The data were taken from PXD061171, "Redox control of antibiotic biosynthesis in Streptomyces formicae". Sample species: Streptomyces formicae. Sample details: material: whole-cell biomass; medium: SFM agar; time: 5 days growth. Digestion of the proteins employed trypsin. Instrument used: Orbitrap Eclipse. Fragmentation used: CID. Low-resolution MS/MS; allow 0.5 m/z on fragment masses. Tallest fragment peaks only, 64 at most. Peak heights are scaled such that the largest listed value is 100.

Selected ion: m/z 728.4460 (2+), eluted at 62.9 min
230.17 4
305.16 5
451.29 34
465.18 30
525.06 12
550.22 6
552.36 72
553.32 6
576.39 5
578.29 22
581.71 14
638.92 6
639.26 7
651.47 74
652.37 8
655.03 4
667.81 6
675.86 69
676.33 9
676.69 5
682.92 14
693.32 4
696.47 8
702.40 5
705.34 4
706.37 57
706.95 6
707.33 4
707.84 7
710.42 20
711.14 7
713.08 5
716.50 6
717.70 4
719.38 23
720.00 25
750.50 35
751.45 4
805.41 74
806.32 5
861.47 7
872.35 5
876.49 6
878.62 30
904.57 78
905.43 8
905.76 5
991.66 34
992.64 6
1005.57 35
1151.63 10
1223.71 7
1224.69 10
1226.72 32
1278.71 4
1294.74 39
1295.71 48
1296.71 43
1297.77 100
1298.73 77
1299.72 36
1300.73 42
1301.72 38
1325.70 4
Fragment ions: b5 (904.57), y3 (651.47), b4 (805.41), y2 (552.36), b3 (706.37), b6 (1005.57), y4 (750.50), y6 (991.66), y1 (451.29), y5 (878.62), b1 (465.18), prec-18(2+) (719.38), b2 (578.29), b5 isotope (905.43), y3 isotope (652.37), y5-17 (861.47), y2 isotope (553.32), y6 isotope (992.64), a2 (550.22), a5 (876.49), b4 isotope (806.32), y4 isotope (751.45)
Call: [TMTpro]-C[Carbamidomethyl]LQVVTK[TMTpro] (confident, 99%)
Mods: a TMTpro tag on the N-terminus, carbamidomethylation on C1 and a TMTpro tag on K7
Theoretical neutral mass: 1454.8776 Da
Mass error: -0.1 ppm
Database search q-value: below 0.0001
From protein: Tat pathway signal sequence domain protein (KY5_6312, A0A291QHP4)
Location: 218-224
Taxon: Streptomyces formicae
Neutral mass: 1454.877 Da